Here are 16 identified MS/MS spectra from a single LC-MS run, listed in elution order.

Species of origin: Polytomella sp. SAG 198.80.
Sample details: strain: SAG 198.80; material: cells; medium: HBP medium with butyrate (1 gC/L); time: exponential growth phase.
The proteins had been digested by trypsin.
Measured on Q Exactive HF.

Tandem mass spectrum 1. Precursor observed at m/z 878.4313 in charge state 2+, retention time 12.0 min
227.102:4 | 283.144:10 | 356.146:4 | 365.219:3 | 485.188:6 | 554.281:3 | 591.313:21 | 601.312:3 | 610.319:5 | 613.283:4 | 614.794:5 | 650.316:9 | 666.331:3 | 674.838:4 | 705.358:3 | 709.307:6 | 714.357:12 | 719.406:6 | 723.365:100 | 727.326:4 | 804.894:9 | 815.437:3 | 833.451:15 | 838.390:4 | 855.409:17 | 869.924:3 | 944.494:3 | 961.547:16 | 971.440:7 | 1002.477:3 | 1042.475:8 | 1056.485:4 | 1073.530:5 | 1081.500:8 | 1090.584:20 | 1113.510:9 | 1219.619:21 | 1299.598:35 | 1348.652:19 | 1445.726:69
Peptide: FYPEEEKNKPEFAK
Probability: 99%
Modified residues: none; Theoretical neutral mass: 1754.8516 Da; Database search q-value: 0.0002
Annotated peaks: 723.365: y12^2, 1445.726: y12, 1219.619: y10, 591.313: y5, 1090.584: y9, 1348.652: y11, 961.547: y8, 833.451: y7, 714.357: y12-H2O^2, 283.144: a2, 804.894: y13^2, 485.188: PEEE internal, 719.406: y6, 610.319: y10^2, 674.838: y11^2, 613.283: PEEEK internal, 227.102: PE internal, 727.326: PEEEKN internal, 356.146: PEE internal, 666.331: y11-NH3^2, 365.219: y3, 815.437: y7-H2O, 601.312: y10-H2O^2, 869.924: prec-NH3^2

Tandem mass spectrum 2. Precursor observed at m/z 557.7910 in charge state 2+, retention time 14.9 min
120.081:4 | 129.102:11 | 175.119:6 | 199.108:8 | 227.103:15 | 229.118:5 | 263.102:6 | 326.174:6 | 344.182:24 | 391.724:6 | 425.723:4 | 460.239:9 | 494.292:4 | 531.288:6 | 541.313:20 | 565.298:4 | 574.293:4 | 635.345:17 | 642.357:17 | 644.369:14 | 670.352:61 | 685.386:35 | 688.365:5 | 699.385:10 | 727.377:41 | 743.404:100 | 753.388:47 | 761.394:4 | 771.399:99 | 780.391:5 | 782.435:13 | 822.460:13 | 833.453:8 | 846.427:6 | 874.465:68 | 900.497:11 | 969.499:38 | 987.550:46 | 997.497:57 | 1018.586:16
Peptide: RVGVEETPEV
Probability: 90%
Modified residues: none; Theoretical neutral mass: 1113.5666 Da; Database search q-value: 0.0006
Annotated peaks: 743.404: a7, 771.399: b7, 670.352: b6, 997.497: b9, 753.388: b7-H2O, 969.499: a9, 344.182: y3, 541.313: b5, 642.357: a6, 326.174: y3-H2O, 229.118: y2-H2O, 425.723: b8-H2O^2

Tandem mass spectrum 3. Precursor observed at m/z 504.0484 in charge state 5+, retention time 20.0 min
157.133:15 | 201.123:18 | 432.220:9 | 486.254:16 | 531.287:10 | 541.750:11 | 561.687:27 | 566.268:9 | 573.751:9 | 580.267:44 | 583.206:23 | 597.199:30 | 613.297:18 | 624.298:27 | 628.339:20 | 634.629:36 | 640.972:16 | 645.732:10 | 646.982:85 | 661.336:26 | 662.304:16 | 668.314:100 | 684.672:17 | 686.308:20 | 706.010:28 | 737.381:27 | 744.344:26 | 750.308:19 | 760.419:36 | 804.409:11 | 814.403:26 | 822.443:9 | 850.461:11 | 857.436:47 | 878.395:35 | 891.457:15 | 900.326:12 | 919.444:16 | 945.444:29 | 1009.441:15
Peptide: AIESITLDREEIHMKDDM[+15.9949]TPR
Probability: 90%
Modified residues: oxidation on M18; Theoretical neutral mass: 2515.2047 Da; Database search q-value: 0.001
Annotated peaks: 668.314: y16^3, 634.629: y15^3, 878.395: y7, 945.444: y8-CH4SO, 706.010: y17^3, 814.403: y7-CH4SO, 686.308: y11-NH3^2, 750.308: y6, 1009.441: y8, 157.133: a2, 573.751: y9^2

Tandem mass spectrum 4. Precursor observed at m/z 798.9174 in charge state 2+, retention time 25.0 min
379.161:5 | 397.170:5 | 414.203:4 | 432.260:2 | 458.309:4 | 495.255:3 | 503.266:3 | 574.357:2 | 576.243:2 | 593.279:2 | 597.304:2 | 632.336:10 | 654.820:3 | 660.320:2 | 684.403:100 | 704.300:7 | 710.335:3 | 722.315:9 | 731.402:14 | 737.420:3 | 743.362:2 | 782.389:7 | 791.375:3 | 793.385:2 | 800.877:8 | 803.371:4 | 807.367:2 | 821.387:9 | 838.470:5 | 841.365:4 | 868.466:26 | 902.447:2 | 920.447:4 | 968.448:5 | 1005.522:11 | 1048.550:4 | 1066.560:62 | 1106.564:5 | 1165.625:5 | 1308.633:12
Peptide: QTTTVPMTYTQVVK
Probability: 90%
Modified residues: none; Theoretical neutral mass: 1595.8229 Da; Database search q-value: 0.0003
Annotated peaks: 1066.560: y9, 722.315: PMTYTQ internal, 838.470: y7, 1165.625: y10, 1048.550: y9-H2O, 414.203: b4-H2O, 737.420: y6, 574.357: y5

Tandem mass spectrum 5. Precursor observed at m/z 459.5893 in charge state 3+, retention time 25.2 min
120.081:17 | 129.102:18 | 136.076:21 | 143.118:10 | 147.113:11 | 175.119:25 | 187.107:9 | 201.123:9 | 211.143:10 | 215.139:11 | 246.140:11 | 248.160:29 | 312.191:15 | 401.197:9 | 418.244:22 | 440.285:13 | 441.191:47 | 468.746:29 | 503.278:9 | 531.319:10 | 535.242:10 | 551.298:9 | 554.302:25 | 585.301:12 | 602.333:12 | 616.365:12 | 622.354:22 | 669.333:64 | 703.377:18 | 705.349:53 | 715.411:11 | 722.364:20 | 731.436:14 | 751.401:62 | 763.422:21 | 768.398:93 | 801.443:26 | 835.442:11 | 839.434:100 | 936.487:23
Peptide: EIVVPAVDEIHR
Probability: 99%
Modified residues: none; Theoretical neutral mass: 1375.7460 Da; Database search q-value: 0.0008
Annotated peaks: 839.434: y7, 768.398: y6, 669.333: y5, 468.746: y8^2, 554.302: y4, 175.119: y1, 936.487: y8, 215.139: a2

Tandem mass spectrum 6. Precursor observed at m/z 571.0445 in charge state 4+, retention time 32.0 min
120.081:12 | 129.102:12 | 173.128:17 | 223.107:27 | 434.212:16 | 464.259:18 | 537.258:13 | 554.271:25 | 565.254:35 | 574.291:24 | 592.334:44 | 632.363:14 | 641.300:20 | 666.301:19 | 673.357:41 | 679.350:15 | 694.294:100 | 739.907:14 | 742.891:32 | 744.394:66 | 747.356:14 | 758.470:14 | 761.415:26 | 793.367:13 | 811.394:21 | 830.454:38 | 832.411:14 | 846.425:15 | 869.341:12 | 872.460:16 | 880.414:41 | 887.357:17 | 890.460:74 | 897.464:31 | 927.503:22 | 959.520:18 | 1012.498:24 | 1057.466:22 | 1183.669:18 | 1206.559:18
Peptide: RGGYMEVTGFPNDVKEQIIK
Probability: 90%
Modified residues: none; Theoretical neutral mass: 2280.1573 Da; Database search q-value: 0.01
Annotated peaks: 694.294: b6, 592.334: y10^2, 565.254: b5, 666.301: a6, 1183.669: y10, 434.212: b4, 758.470: y6, 537.258: a5, 793.367: b7, 129.102: y1-H2O, 120.081: immonium F

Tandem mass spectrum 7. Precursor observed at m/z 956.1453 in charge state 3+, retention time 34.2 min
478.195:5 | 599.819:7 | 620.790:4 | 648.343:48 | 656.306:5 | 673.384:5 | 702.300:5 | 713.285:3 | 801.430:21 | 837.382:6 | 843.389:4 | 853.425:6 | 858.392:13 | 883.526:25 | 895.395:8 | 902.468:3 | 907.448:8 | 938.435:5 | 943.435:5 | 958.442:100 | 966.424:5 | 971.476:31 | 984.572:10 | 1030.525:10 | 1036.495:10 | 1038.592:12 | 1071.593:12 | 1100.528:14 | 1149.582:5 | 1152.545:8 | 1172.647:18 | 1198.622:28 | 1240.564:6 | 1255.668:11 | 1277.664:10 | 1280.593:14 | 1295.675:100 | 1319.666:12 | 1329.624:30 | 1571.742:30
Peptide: KGEQSGDVGIEGTAIEPPAAGTPSLDELK
Probability: 90%
Modified residues: none; Theoretical neutral mass: 2865.4244 Da; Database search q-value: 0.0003
Annotated peaks: 1295.675: y13, 648.343: y13^2, 971.476: b10, 1329.624: b14, 1571.742: b16, 1198.622: y12, 801.430: y7, 1100.528: b11, 858.392: b9, 1277.664: y13-H2O, 1030.525: y10, 599.819: y12^2, 1240.564: b13-H2O, 702.300: b7, 656.306: b14-H2O^2, 620.790: b13-H2O^2, 902.468: y8

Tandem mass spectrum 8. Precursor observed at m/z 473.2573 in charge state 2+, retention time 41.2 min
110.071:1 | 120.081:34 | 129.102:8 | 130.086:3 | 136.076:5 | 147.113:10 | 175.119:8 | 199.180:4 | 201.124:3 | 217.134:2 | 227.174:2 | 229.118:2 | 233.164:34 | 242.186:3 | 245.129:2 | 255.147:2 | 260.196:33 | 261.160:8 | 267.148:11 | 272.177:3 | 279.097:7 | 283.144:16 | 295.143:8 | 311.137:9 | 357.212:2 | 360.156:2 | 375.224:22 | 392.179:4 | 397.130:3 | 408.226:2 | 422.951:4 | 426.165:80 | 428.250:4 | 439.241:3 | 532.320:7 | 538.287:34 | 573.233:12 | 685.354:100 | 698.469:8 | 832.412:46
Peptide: LFFYDLK
Probability: 99%
Modified residues: none; Theoretical neutral mass: 944.5008 Da; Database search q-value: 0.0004
Annotated peaks: 685.354: y5, 426.165: FYD internal, 233.164: a2, 120.081: immonium F, 538.287: y4, 260.196: y2, 375.224: y3, 283.144: FY-CO internal, 573.233: FFYD internal, 267.148: FF-CO internal, 147.113: y1, 311.137: FY internal, 295.143: FF internal, 261.160: b2, 129.102: y1-H2O, 279.097: YD internal, 136.076: immonium Y, 392.179: YDL internal, 130.086: y1-NH3, 242.186: y2-H2O, 201.124: DL-CO internal, 408.226: b3, 229.118: DL internal, 357.212: y3-H2O

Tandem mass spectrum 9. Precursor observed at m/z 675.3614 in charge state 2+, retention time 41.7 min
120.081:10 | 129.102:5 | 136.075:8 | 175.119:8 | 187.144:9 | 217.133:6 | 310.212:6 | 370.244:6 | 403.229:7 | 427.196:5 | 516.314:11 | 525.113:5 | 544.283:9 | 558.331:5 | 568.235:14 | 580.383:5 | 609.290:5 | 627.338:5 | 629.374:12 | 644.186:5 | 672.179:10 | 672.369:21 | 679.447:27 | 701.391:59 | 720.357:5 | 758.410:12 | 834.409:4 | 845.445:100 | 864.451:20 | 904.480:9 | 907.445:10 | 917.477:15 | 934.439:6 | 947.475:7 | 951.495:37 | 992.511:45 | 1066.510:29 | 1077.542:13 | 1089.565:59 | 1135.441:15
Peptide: FLPFSEAIAQAR
Probability: 99%
Modified residues: none; Theoretical neutral mass: 1348.7139 Da; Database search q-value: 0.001
Annotated peaks: 845.445: y8, 1089.565: y10, 992.511: y9, 629.374: y6, 758.410: y7, 120.081: immonium F, 175.119: y1, 558.331: y5

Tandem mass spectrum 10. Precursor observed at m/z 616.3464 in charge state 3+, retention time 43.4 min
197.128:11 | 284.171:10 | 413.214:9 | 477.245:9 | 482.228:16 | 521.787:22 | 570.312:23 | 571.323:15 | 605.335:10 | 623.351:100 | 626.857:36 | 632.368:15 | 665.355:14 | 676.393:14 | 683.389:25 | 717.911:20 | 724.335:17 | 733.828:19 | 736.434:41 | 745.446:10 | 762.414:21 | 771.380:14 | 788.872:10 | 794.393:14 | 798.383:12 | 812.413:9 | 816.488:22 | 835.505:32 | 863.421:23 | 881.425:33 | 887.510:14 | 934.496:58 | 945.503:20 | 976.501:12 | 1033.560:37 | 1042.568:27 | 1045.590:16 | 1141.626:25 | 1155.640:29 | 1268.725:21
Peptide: QIQELAESIVLPIEHK
Probability: 90%
Modified residues: none; Theoretical neutral mass: 1846.0200 Da; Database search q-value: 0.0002
Annotated peaks: 623.351: y5, 736.434: y6, 835.505: y7, 482.228: b4-NH3, 665.355: b6-H2O, 605.335: y5-H2O, 284.171: y2, 812.413: b7, 413.214: y3, 477.245: PIEH internal

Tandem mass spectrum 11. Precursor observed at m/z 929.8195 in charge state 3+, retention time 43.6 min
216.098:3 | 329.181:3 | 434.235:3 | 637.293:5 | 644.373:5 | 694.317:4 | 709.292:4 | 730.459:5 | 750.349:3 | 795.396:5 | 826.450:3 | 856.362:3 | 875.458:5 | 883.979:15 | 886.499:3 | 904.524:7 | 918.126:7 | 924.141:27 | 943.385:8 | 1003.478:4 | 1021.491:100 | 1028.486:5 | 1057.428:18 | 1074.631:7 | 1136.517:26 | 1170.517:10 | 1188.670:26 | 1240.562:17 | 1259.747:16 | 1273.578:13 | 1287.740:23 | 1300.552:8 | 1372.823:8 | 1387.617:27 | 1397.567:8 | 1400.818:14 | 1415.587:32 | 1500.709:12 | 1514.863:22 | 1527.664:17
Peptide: RIITFVSSIGNVINHDPETNEYLR
Probability: 90%
Modified residues: none; Theoretical neutral mass: 2786.4351 Da; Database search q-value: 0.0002
Annotated peaks: 1021.491: y8, 924.141: prec-NH3^3, 1387.617: y11, 1136.517: y9, 1188.670: b11, 1287.740: b12, 1514.863: b14, 1259.747: a12, 883.979: b16^2, 1400.818: b13, 1273.578: y10, 1500.709: y12, 1372.823: a13, 1074.631: b10, 904.524: b8, 795.396: y6, 730.459: b6, 637.293: y10^2, 644.373: b12^2, 875.458: b16-NH3^2, 1003.478: y8-H2O, 694.317: y11^2, 216.098: TN internal, 434.235: y3-NH3

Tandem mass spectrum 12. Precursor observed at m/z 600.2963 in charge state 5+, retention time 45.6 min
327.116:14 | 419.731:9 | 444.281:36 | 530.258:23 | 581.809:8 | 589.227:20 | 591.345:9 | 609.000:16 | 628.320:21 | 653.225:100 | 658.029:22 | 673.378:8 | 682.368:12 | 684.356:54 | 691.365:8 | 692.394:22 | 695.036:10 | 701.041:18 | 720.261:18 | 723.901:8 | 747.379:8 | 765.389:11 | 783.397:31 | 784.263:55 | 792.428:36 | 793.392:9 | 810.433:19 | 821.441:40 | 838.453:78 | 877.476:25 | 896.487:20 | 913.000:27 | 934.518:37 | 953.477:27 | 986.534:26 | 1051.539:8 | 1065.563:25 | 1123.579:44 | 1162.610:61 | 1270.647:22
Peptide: KDM[+15.9949]M[+15.9949]DMLEFAGLHGVKPMIETFPLSK
Probability: 95%
Modified residues: oxidation on M3 and oxidation on M4; Theoretical neutral mass: 2996.4520 Da; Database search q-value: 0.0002
Annotated peaks: 653.225: b5, 1162.610: y10, 784.263: b6, 821.441: y7, 934.518: y8, 444.281: y4, 792.428: y14^2, 913.000: y17^2, 986.534: y18^2, 1065.563: y9, 877.476: y16^2, 658.029: y18^3, 692.394: y6, 589.227: b5-CH4SO, 720.261: b6-CH4SO, 701.041: y19^3, 609.000: y17^3, 327.116: b5^2, 591.345: y5, 581.809: y10^2, 723.901: y13^2
Likely also present: DGPYPFGLDPIWHGTK (3+), giving 628.320: y5, 838.453: y7, 953.477: y8, 1123.579: y10, 1270.647: y11

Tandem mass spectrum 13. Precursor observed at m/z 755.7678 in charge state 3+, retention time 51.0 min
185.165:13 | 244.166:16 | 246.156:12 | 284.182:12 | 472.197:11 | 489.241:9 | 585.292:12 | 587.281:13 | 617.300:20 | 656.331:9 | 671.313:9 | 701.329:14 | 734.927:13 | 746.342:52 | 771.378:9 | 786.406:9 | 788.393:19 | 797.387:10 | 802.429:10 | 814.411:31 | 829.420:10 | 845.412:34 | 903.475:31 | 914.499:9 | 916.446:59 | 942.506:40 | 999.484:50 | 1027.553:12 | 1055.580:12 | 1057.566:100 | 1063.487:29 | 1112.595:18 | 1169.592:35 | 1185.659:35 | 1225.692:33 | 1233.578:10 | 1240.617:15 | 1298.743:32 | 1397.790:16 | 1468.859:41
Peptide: VLEDNLIAVIKPQFVDNIPK
Probability: 90%
Modified residues: none; Theoretical neutral mass: 2264.2780 Da; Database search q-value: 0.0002
Annotated peaks: 1057.566: y9, 1468.859: y13, 942.506: y8-H2O, 1185.659: y10, 1298.743: y11, 244.166: y2, 587.281: PQFVD internal, 185.165: a2, 734.927: y13^2
Likely also present: STLTDSLVAAAGIM[+15.9949]AVEQAGDAR (3+), giving 246.156: y2, 489.241: y5, 617.300: y6, 746.342: y7, 845.412: y8, 916.446: y9, 1063.487: y10, 1233.578: y12

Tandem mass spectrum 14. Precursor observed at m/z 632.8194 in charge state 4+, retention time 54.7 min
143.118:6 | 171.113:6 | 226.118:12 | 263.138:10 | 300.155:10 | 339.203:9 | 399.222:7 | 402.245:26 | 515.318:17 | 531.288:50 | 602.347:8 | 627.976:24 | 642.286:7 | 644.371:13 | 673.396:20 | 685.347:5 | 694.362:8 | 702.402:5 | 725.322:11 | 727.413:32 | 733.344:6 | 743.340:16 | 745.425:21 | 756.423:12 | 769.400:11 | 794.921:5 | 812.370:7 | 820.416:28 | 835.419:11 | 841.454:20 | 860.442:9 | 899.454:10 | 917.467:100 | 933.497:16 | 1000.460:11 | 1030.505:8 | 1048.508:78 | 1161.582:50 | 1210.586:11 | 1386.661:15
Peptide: GLEVVEAAC[+57.0215]AAAPQLMGDTIEGVAR
Probability: 99%
Modified residues: carbamidomethylation on C9; Theoretical neutral mass: 2527.2411 Da; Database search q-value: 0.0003
Annotated peaks: 917.467: y9, 1048.508: y10, 531.288: y5, 1161.582: y11, 727.413: y7-H2O, 402.245: y4, 745.425: y7, 644.371: y6, 226.118: PQ internal, 769.400: b8, 899.454: y9-H2O, 300.155: b3, 339.203: PQL internal, 860.442: y8, 1030.505: y10-H2O, 642.286: PQLMGD internal, 399.222: b4, 143.118: a2, 171.113: b2, 685.347: y13-NH3^2

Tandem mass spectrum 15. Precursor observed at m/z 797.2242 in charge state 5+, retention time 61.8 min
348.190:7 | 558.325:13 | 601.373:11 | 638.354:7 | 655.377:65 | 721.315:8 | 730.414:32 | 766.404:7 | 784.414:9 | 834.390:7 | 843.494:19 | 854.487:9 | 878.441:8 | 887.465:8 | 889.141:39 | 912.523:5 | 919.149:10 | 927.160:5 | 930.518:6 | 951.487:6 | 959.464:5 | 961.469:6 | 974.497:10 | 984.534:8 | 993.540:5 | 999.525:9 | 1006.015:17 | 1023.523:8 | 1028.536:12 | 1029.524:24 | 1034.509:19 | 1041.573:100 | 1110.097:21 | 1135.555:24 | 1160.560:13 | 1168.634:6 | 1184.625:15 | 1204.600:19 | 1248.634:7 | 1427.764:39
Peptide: KPVYIEISC[+57.0215]NIADLFHPSFVRPAVPFSIEPPLSNK
Probability: 90%
Modified residues: carbamidomethylation on C9; Theoretical neutral mass: 3981.0863 Da; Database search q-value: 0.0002
Annotated peaks: 1041.573: y19^2, 655.377: y6, 889.141: y24^3, 730.414: b6, 1110.097: y20^2, 1034.509: b18-NH3^2, 843.494: b7, 1204.600: b10, 558.325: y5, 601.373: b5, 784.414: y7, 999.525: b17^2, 984.534: y9, 638.354: y6-NH3, 766.404: y7-H2O, 348.190: y3, 930.518: b8, 912.523: b8-H2O

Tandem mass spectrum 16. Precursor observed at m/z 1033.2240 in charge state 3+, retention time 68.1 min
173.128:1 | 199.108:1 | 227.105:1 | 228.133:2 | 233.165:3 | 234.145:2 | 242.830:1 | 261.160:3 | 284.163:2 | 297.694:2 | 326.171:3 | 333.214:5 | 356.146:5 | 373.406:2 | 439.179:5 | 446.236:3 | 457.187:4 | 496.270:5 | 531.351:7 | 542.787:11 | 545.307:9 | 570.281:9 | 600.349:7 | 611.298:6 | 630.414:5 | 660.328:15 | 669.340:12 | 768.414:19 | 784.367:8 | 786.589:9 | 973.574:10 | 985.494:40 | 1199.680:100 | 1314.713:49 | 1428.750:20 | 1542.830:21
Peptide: FLANVDPIDVATSLVDLDPEETLVVVVSK
Probability: 90%
Modified residues: none; Theoretical neutral mass: 3096.6482 Da; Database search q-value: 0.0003
Annotated peaks: 1199.680: y11, 1314.713: y12, 985.494: b9, 1542.830: y14, 660.328: b6, 669.340: PEETLV internal, 973.574: y9, 545.307: b5, 600.349: y11^2, 531.351: y5, 356.146: PEE internal, 630.414: y6, 333.214: y3, 326.171: DPI internal, 233.165: a2, 446.236: b4, 261.160: b2, 234.145: y2